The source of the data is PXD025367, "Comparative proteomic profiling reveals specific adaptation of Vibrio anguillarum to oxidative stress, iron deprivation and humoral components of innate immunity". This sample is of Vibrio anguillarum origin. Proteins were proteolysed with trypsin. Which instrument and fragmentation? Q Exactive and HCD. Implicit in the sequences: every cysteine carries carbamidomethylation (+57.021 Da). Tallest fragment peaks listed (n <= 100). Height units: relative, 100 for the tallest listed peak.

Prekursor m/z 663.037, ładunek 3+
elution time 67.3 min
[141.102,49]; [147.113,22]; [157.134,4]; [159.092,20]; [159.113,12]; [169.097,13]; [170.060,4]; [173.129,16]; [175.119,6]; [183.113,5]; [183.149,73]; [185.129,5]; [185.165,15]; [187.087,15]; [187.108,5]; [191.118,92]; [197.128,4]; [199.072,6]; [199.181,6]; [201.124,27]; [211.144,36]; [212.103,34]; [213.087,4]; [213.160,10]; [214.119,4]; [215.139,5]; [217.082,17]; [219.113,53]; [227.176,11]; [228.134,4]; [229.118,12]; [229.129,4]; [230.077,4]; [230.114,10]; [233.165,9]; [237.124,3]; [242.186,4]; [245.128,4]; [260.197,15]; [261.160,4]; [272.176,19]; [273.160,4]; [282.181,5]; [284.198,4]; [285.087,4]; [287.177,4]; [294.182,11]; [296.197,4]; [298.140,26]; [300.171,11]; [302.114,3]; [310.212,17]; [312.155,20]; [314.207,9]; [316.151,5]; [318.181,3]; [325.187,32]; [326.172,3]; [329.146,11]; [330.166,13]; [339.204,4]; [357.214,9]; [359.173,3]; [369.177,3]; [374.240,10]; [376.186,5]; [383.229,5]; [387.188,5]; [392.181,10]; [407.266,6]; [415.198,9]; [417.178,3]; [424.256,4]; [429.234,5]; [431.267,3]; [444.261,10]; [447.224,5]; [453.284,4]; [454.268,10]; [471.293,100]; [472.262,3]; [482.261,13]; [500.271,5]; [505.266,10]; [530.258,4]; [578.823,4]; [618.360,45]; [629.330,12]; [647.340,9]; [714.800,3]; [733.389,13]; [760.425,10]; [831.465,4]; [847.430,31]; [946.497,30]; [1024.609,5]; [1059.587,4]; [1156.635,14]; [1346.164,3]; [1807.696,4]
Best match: AFLDTVLAPIVNDFPNLK
ID confidence: high
Other possibilities: -
Calculated mass: 1986.0826 Da
Share of listed intensity explained: 51%
Backbone bonds with an ion: 14 of 17
Source protein: Dihydroorotase (pyrC, A0AAW4AQE6)
Position in protein: 151-168
Organism: Vibrio anguillarum
Precursor neutral mass: 1986.089 Da
Peak identities: 147.113 is y1; 191.118 is a2; 219.113 is b2; 242.186 is y2-18; 260.197 is y2; 282.181 is internal-LAP; 284.198 is internal-VLA; 296.197 is internal-TVL-18; 298.140 is internal-DTV-18; 310.212 is internal-PIV; 312.155 is internal-LDT-18; 314.207 is internal-TVL; 316.151 is internal-DTV; 325.187 is internal-PNL; 329.146 is internal-VND; 330.166 is internal-LDT; 357.214 is y3-17; 359.173 is internal-FPN; 374.240 is y3; 376.186 is internal-FLD; 424.256 is internal-PIVN; 429.234 is internal-LDTV; 447.224 is b4; 453.284 is y4-18; 454.268 is y4-17; 471.293 is y4; 530.258 is b5-18; 578.823 is y10^2; 618.360 is y5; 629.330 is b6-18; 647.340 is b6; 733.389 is y6; 760.425 is b7; 831.465 is b8; 847.430 is y7; 946.497 is y8; 1059.587 is y9; 1156.635 is y10